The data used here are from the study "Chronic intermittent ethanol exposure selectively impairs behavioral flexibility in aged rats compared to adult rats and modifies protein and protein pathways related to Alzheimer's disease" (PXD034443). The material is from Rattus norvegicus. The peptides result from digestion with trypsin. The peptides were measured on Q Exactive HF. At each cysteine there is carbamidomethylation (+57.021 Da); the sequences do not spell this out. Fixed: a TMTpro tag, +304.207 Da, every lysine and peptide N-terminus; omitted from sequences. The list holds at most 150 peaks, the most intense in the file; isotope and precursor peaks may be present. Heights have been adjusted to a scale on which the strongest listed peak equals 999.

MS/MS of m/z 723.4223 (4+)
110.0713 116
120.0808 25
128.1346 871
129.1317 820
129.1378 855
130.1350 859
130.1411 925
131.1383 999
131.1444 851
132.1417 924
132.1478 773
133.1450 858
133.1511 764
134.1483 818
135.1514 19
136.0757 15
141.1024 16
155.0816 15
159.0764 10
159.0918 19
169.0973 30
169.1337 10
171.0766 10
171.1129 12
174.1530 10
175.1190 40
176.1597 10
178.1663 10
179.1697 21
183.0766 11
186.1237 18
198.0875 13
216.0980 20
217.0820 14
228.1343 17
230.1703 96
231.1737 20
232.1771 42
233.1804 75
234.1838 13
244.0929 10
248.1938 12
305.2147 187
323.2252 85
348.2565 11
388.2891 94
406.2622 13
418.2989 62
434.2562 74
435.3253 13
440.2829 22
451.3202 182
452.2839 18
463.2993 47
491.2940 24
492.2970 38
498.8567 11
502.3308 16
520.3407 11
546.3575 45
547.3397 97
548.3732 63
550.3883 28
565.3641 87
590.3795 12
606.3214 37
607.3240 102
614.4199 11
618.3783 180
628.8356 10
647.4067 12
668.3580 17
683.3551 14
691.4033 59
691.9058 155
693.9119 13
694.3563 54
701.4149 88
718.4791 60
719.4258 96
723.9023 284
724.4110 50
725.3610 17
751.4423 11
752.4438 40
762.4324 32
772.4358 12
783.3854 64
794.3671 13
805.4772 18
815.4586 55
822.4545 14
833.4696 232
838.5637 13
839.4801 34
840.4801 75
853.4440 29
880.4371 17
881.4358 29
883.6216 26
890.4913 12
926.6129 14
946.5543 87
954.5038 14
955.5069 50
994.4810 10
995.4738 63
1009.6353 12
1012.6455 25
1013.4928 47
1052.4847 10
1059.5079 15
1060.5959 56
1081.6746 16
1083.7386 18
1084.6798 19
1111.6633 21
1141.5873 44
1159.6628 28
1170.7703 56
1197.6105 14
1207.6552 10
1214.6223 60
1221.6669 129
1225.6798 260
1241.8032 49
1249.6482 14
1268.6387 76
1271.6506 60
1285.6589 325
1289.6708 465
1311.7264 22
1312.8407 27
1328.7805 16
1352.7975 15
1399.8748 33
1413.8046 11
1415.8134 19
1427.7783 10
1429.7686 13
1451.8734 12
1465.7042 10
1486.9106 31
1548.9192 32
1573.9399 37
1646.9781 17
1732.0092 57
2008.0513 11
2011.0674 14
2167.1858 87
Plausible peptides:
  ELATNLNVGTSSSAASSLKK (confidence 0.99)
Monoisotopic mass: 2889.6593 Da
Error: +0.3 ppm
Share of listed intensity explained: 72%
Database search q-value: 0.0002
Neutral mass: 2889.660 Da
Annotated peaks: {"128.1346": "reporter", "129.1317": "reporter", "129.1378": "reporter", "130.1350": "reporter", "130.1411": "reporter", "131.1383": "reporter", "131.1444": "reporter", "132.1417": "reporter", "132.1478": "reporter", "133.1450": "reporter", "133.1511": "reporter", "134.1483": "reporter", "135.1514": "reporter", "305.2147": "cleaved tag", "406.2622": "a1", "434.2562": "b1", "451.3202": "y1", "498.8567": "y3^2", "547.3397": "b2", "590.3795": "a3", "618.3783": "b3", "701.4149": "b4-H2O", "719.4258": "b4", "805.4772": "a5", "815.4586": "b5-H2O", "833.4696": "b5", "883.6216": "y2", "946.5543": "b6", "1060.5959": "b7", "1083.7386": "y4", "1159.6628": "b8", "1170.7703": "y5", "1241.8032": "y6", "1312.8407": "y7", "1399.8748": "y8", "1486.9106": "y9", "1573.9399": "y10", "1732.0092": "y12", "2008.0513": "b18"}